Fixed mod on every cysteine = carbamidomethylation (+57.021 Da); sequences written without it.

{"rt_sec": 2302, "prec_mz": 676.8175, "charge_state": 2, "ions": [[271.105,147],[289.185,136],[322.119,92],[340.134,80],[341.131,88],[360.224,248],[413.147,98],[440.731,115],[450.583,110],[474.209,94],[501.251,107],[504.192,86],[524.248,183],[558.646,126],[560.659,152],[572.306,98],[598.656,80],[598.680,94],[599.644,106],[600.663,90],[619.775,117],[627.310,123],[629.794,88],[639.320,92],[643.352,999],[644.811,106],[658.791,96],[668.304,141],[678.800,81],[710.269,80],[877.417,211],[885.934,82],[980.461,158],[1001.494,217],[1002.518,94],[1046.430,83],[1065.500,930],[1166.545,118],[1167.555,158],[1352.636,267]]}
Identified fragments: {"y3": 289.185, "y4": 360.224, "y10-H2O++": 524.248, "y6": 643.352, "p-CH4SO++": 644.811, "p-NH3++": 668.304, "b6": 710.269, "y8": 877.417, "y10-CH4SO": 1001.494, "b9-H2O": 1046.430, "y10": 1065.500, "y11": 1166.545, "y11 isotope": 1167.555}
Best match: WTSTSM[Oxidation]PWAAAK 99%
Modifications: oxidation on M6; Calculated monoisotopic mass: 1351.6231 Da; Bonds covered: 6 of 11; From protein: Isoaspartyl peptidase/L-asparaginase (ASRGL1, Q32LE5); Protein positions: 278-289; Protein's organism: Bos taurus; Neutral mass: 1351.620 Da; Order taken from the database: S3-T4, S5-M6, P7-W8, A10-K12

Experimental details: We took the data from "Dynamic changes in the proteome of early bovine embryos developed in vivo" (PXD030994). The sample was sourced from Bos taurus. Conditions of this sample: strain: Holstein (donor dams); material: pooled embryos; setting: developed in vivo; time: blastocyst. Proteins were proteolysed with trypsin. Which instrument? timsTOF Pro.